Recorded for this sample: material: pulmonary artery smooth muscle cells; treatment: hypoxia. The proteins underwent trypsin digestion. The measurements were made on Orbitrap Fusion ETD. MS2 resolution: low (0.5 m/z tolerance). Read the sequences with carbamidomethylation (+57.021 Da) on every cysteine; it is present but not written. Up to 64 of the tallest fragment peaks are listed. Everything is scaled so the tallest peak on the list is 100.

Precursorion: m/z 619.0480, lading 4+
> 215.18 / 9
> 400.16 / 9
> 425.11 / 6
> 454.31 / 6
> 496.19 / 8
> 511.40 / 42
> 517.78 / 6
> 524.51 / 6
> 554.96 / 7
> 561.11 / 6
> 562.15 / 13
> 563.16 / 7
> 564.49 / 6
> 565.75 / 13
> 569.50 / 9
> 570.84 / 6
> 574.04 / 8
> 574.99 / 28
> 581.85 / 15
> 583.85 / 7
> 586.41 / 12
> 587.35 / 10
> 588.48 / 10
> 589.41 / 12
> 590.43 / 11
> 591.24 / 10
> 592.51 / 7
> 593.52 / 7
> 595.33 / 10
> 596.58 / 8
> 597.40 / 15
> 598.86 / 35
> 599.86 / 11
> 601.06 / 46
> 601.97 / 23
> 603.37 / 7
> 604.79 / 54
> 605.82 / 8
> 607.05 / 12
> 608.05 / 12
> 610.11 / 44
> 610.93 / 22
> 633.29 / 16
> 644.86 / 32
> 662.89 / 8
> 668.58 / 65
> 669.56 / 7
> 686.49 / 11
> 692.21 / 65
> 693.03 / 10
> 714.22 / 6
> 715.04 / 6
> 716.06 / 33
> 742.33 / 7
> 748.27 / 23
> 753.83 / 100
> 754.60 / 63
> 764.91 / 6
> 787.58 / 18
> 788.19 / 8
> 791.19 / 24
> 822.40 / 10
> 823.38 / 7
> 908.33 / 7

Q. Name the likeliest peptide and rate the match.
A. LTNAAATSGDGYRGQTSPHTPNEK, 0.98

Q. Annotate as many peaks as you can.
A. 215.18 b2; 400.16 b4; 454.31 b5-NH3; 562.15 b12^2; 644.86 y18^3; 668.58 b14^2 or y19^3; 692.21 y20^3; 716.06 y21^3; 753.83 y22^3; 787.58 b9 or y23^3; 822.40 y7; 823.38 y7 iso1